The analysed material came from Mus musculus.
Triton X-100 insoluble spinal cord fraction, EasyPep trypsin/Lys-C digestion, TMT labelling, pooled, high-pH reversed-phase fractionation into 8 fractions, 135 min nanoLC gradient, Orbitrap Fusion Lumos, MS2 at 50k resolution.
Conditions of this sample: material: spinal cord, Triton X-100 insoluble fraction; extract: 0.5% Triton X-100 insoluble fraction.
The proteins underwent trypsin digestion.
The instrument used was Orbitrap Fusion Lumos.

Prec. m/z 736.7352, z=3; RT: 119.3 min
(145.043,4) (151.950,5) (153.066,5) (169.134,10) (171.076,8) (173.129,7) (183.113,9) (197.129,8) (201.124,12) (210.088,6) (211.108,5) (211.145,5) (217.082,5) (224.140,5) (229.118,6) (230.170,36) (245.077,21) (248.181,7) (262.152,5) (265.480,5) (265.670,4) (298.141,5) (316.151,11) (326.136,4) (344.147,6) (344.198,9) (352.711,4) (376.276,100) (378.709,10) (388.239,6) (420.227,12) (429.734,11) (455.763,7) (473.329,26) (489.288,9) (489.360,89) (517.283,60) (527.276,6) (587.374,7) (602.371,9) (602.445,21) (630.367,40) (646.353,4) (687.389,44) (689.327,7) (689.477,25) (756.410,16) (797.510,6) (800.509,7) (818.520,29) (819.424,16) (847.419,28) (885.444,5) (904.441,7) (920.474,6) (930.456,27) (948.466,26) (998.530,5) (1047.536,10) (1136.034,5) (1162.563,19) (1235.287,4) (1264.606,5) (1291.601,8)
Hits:
#1 [TMT6plex]-SAELGC[Carbamidomethyl]TVDEVESLIK[TMT6plex] - firm
Modified residues: a TMT 6/10/11-plex tag on the N-terminus, carbamidomethylation on C6 and a TMT 6/10/11-plex tag on K16
Monoisotopic mass: 2207.1761 Da
Share of listed intensity explained: 75%
Backbone bonds with an ion: 14 of 15
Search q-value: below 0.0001
Protein: Spectrin beta chain (Sptbn2, Q68FG2)
Location: 2038-2053
Species: Mus musculus
Observed mass: 2207.184 Da
Residues the ladder does not order: S1-A2
Fragment ions:
376.276,y1
489.360,y2
517.283,b3
687.389,b5
630.367,b4
230.170,intact tag
818.520,y5
847.419,b6
930.456,b7-H2O
948.466,b7
689.477,y4
245.077,int(DE)
602.445,y3
1162.563,b9
819.424,a6
201.124,int(TV)
316.151,int(TVD)
1047.536,b8
183.113,int(TV-H2O)
489.288,a3
602.371,a4
1291.601,b10
800.509,y5-H2O
173.129,int(TV-CO)
344.147,int(VDE)
229.118,int(EV)
388.239,b2
920.474,a7
217.082,int(ES)
211.108,int(EV-H2O)
298.141,int(TVD-H2O)
326.136,int(VDE-H2O)